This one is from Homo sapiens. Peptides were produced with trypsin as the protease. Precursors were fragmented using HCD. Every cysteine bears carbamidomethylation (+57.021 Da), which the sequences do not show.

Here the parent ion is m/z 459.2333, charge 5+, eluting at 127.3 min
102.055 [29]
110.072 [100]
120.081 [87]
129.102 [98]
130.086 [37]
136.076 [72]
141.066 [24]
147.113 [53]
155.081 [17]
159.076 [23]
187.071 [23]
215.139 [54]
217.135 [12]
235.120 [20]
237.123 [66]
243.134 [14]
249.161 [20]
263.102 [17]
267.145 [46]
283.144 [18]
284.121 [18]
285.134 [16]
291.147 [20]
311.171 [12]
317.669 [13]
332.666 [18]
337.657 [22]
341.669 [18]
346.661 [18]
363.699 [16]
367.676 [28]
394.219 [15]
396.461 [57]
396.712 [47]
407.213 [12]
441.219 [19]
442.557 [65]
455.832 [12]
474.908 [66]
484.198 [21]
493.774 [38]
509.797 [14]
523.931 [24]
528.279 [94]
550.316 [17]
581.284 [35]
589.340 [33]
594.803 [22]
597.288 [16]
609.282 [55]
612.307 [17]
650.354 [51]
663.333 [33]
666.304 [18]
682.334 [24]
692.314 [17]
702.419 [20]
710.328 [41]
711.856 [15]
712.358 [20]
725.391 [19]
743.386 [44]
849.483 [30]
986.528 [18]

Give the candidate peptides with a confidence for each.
{"TYRGMTPGEAEIHFLENAKK": 0.99}

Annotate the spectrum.
mz,ion
110.072,immonium H
129.102,y1-H2O
528.279,y14^3
120.081,immonium F
136.076,immonium Y
237.123,a2
609.282,b5
215.139,int EI-CO
147.113,y1
650.354,y11^2
743.386,y13^2
710.328,b6
493.774,y8^2
130.086,y1-NH3
581.284,a5
849.483,y7
102.055,immonium E
682.334,a6
187.071,int GE
159.076,int GE-CO
702.419,y6
346.661,b6-H2O^2
284.121,int PGE
550.316,y9^2
155.081,int PG
692.314,b6-H2O
285.134,int HF
597.288,int PGEAEI
243.134,int EI
455.832,precursor-NH3^5